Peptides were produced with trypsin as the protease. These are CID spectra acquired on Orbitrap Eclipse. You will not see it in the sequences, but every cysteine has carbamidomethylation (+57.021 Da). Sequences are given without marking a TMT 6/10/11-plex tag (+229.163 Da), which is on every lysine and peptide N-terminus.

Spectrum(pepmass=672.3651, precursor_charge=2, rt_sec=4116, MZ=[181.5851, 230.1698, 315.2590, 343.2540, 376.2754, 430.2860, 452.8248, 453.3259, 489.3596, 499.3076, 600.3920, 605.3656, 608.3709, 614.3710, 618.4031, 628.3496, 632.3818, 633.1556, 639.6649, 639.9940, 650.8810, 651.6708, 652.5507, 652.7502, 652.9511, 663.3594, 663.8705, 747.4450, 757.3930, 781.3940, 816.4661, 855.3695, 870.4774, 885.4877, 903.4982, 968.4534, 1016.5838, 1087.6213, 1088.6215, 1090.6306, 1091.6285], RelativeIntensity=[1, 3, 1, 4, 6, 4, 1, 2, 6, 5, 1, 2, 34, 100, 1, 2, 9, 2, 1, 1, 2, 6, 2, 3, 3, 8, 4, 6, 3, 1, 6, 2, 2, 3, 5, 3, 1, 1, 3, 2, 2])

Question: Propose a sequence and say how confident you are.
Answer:
1) LSS(ph)EEIK: high

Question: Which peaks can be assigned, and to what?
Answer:
m/z 376.2754: y1
m/z 489.3596: y2
m/z 618.4031: y3
m/z 747.4450: y4
m/z 343.2540: b1
m/z 430.2860: b2
m/z 855.3695: b5
m/z 968.4534: b6
m/z 600.3920: y3-H2O
m/z 816.4661: y5-H3PO4
m/z 903.4982: y6-H3PO4
m/z 499.3076: b3-H3PO4
m/z 628.3496: b4-H3PO4
m/z 757.3930: b5-H3PO4
m/z 870.4774: b6-H3PO4
m/z 315.2590: a1
m/z 663.3594: parent-H2O(2+)
m/z 230.1698: whole tag

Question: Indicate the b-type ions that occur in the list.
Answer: b1, b2, b5 and b6.

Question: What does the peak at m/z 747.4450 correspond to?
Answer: m/z 747.4450 is assigned as y4, that is, the last 4 residues (EEIK), charge 1+.

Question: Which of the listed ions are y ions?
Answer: y1, y2, y3 and y4.